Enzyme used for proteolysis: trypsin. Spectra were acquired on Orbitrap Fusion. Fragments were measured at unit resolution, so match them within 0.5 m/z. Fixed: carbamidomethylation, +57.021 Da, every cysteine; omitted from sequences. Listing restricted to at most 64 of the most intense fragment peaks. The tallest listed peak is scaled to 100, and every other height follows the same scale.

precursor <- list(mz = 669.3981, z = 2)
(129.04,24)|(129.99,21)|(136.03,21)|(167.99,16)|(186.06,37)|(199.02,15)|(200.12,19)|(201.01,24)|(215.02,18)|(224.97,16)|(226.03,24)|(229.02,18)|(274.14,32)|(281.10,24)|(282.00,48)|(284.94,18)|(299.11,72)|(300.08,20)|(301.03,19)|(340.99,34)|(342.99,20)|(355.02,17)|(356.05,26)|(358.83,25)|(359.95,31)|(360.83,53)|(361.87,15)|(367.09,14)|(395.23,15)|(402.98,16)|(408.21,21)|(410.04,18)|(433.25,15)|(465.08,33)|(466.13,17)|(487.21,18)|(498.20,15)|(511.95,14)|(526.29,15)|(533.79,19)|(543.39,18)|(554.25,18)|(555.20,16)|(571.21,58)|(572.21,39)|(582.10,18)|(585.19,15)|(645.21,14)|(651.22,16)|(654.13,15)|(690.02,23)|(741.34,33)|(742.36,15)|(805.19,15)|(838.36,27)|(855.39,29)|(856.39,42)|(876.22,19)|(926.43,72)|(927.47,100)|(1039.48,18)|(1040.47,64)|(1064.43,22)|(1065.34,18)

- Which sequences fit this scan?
  1. QGLIANAVPVTVR (prob. 0.99)

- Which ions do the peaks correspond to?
  167.99 b2-H2O; 186.06 b2; 274.14 y2; 281.10 b3-H2O; 282.00 b3-NH3; 299.11 b3; 465.08 b5-H2O; 554.25 y5-NH3; 571.21 y5; 651.22 b7-NH3; 741.34 y7; 742.36 y7 iso1; 838.36 y8-NH3; 855.39 y8; 926.43 y9; 1039.48 y10; 1064.43 b11; 1065.34 b11 iso1

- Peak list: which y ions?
  y2, y5, y7, y8, y9 and y10.

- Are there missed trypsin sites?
  Missed sites: 0.

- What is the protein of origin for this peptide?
  1-acyl-sn-glycerol-3-phosphate acyltransferase (Tery_1819, Q114J8), residues 164 to 176.